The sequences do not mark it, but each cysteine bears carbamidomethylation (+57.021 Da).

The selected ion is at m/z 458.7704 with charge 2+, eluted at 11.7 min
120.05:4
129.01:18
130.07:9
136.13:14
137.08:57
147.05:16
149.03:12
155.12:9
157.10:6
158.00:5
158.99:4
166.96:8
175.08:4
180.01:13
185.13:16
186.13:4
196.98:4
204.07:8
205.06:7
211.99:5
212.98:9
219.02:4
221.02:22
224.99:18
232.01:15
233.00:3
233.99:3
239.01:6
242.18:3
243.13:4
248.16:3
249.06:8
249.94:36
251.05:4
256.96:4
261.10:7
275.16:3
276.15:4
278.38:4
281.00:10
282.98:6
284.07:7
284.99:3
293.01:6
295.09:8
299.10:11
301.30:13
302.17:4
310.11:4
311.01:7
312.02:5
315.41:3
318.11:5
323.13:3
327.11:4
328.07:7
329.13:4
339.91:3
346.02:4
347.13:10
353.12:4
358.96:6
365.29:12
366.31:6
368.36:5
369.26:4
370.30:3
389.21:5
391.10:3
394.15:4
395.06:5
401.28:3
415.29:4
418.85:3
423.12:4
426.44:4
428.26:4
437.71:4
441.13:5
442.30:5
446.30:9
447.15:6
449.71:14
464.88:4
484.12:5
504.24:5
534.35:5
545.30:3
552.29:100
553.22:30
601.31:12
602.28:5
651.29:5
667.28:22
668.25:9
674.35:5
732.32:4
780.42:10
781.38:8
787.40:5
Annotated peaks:
* 185.13 = y1
* 242.18 = y2
* 552.29 = y5
* 667.28 = y6
* 780.42 = y7
* 365.29 = b3
* 732.32 = b7
* 347.13 = b3-H2O
* 449.71 = precursor-H2O²⁺
* 553.22 = y5+i
* 668.25 = y6+i
First choice: K[Label:13C(6)15N(2)]LDPNVGR[Label:13C(6)15N(4)] (0.98)
Monoisotopic mass: 915.5257 Da; Error: +0.6 ppm; Bond coverage: 5 of 7; Species: Saccharomyces cerevisiae

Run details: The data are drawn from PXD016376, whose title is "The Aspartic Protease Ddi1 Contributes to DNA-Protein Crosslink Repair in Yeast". The sample analysed here came from Saccharomyces cerevisiae. The sample: material: chromatin fraction. Protein digestion was performed with trypsin. The spectra come from Orbitrap Fusion, and fragmentation was by HCD. Fragment m/z values are accurate only to about 0.5.